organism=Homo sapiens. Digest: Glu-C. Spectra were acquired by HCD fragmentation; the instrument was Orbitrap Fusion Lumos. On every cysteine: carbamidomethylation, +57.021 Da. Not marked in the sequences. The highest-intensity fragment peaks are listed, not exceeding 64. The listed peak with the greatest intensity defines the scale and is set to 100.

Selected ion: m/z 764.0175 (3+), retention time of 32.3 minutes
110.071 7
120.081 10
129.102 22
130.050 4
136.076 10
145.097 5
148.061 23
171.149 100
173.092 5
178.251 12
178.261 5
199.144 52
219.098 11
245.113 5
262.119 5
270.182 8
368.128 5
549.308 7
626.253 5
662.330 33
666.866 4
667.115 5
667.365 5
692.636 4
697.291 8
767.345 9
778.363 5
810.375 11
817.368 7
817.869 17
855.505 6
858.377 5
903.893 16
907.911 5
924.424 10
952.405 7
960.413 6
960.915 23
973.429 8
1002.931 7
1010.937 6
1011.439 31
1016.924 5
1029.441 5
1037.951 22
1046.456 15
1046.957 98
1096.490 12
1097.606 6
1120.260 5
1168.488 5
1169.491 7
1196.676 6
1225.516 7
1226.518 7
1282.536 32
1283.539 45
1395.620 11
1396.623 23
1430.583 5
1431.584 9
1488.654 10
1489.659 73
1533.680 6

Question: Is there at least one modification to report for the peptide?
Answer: No, none to report.

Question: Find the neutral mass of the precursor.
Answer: Using (m/z − 1.00728) × 3, the mass is 2289.031 Da.

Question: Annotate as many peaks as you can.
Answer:
148.061 y1 +E
662.330 y5
924.424 y7 +FD
1168.488 y9 +ED
1225.516 y10 +G
1282.536 y11 +G
1395.620 y12 +L
817.368 y14++ +TH
960.413 y17++ +NGD
1010.937 y18++ +T
1046.456 y19++ +A
199.144 b2 +VV
270.182 b3 +A
130.050 y1-H2O
1037.951 y19-NH3++
171.149 a2
110.071 H immonium
120.081 F immonium
1169.491 y9 13C
1226.518 y10 13C
1283.539 y11 13C

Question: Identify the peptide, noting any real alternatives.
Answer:
1) VVATNGDTHLGGEDFDQRVME (confidence 0.99)

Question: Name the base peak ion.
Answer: At m/z 171.149 the ion is a2, which denotes the first 2 residues (VV), charge 1+, minus CO.

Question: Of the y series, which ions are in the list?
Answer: y1, y5, y7, y9, y10, y11, y12, y14, y17, y18 and y19.

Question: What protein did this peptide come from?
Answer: Endoplasmic reticulum chaperone BiP (HSPA5, P11021), residues 244 to 264.

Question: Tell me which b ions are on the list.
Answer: b2 and b3.